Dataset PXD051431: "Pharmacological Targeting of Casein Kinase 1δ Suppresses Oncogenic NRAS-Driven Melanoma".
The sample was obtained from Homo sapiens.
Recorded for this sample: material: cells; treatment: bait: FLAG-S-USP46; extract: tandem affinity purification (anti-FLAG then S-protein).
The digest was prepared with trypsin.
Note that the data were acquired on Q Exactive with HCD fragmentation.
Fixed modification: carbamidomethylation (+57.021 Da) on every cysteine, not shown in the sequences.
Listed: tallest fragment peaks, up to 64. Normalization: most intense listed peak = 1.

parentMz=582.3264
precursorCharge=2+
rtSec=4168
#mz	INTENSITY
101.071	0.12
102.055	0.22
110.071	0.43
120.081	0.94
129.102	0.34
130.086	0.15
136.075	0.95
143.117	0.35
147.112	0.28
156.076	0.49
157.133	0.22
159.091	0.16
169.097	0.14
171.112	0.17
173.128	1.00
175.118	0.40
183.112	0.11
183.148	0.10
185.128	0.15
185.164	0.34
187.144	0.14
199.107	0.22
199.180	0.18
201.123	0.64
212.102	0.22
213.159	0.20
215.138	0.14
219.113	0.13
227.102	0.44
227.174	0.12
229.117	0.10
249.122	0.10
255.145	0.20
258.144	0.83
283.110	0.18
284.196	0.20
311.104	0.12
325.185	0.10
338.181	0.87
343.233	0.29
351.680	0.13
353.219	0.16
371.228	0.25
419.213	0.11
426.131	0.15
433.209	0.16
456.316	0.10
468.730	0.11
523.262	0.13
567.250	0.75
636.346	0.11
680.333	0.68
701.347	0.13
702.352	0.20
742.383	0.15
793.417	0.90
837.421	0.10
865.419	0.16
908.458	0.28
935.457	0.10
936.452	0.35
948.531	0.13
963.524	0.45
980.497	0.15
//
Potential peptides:
* SLGILLGGDYR, confident
Molecular formula: C52H86N14O16 | Precursor error: +3.1 ppm | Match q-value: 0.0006 | Protein: Angiomotin (AMOT, Q4VCS5) | Measured neutral mass: 1162.638 Da | Termini: one end was not made by the enzyme
Annotated peaks:
| m/z | ion |
|---|---|
| 136.075 | imm Y |
| 143.117 | internal LG-CO |
| 171.112 | internal LG |
| 173.128 | a2 |
| 175.118 | y1 |
| 183.112 | b2-H2O |
| 199.180 | internal IL-CO |
| 201.123 | b2 |
| 227.174 | internal IL |
| 258.144 | b3 |
| 284.196 | internal LGI |
| 338.181 | y2 |
| 343.233 | a4 |
| 353.219 | b4-H2O |
| 371.228 | b4 |
| 567.250 | y5 |
| 680.333 | y6 |
| 793.417 | y7 |
| 963.524 | y9 |